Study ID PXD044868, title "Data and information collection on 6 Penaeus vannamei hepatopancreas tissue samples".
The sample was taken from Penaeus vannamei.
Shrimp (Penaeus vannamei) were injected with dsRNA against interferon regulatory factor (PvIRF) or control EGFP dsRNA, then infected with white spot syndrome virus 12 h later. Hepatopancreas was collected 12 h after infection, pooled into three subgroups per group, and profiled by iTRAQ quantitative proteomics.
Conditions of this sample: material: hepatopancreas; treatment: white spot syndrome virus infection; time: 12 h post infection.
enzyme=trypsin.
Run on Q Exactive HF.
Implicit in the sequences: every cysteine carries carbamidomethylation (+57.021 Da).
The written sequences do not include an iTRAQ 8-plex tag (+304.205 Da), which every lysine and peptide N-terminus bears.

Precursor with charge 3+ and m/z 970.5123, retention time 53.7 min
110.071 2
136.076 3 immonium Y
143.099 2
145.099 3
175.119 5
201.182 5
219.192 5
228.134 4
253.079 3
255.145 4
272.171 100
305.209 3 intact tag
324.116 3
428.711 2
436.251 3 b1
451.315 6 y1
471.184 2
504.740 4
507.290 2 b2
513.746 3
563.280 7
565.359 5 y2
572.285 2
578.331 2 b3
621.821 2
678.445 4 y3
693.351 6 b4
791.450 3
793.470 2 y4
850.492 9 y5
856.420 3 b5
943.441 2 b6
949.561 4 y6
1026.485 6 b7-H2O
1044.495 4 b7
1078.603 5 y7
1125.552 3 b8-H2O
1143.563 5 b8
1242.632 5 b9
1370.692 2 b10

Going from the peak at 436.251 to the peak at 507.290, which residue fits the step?
The peaks are 71.039 apart, matching alanine (A) with residue mass 71.037.

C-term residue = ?
Lysine (K)

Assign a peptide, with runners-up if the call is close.
1. MAADYSTVVQFSNIEVGDLNK (very high)

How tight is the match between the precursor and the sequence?
Error +1.7 ppm vs. calculated m/z 970.5107.

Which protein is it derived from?
Hemolymph clottable protein (C7M84_016267, A0A423SNP0), residues 1 to 21 (shared; other genes: 2).

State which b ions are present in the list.
b1, b2, b3, b4, b5, b6, b7, b8, b9 and b10.